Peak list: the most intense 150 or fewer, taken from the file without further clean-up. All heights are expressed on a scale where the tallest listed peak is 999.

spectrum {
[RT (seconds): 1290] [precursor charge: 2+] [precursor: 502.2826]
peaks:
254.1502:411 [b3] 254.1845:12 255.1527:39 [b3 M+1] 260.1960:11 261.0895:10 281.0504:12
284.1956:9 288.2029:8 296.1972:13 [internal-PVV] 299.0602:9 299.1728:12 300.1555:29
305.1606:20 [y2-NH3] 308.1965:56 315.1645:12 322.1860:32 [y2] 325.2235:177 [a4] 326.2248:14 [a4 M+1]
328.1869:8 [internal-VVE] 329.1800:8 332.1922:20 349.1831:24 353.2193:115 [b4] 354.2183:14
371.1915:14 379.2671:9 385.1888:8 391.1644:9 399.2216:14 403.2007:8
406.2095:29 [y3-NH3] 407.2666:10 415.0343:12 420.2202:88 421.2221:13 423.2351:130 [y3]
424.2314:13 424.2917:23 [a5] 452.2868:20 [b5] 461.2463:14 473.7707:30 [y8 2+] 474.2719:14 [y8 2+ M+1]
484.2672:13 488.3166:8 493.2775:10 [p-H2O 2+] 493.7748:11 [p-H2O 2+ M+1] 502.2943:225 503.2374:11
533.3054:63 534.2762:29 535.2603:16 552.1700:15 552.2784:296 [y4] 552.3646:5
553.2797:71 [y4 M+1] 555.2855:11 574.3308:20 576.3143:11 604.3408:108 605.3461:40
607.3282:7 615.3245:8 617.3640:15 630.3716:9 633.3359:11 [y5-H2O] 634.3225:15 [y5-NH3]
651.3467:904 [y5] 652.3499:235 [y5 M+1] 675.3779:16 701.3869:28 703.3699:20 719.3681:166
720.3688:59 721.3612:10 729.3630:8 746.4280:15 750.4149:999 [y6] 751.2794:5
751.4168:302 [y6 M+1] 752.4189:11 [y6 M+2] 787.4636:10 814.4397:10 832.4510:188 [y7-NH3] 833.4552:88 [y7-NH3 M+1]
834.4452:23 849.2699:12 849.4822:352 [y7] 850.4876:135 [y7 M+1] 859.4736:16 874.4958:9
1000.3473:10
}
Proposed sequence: GPVVVETFR [confident, 99%]
Formula: C46H74N12O13
Error: +0.8 ppm
Cleavages seen: 7 of 8
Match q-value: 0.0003
Protein: Lipoprotein (MXAN_7333, Q1CVX7)
Residues: 96-104
Taxon: Myxococcus xanthus
Peptide ends: one end was not made by the enzyme

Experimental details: Sample species: Myxococcus xanthus DK 1622. Sample conditions: strain: DK1622 background; material: cells. Enzyme used for proteolysis: trypsin. Setup: Orbitrap Exploris 480, HCD.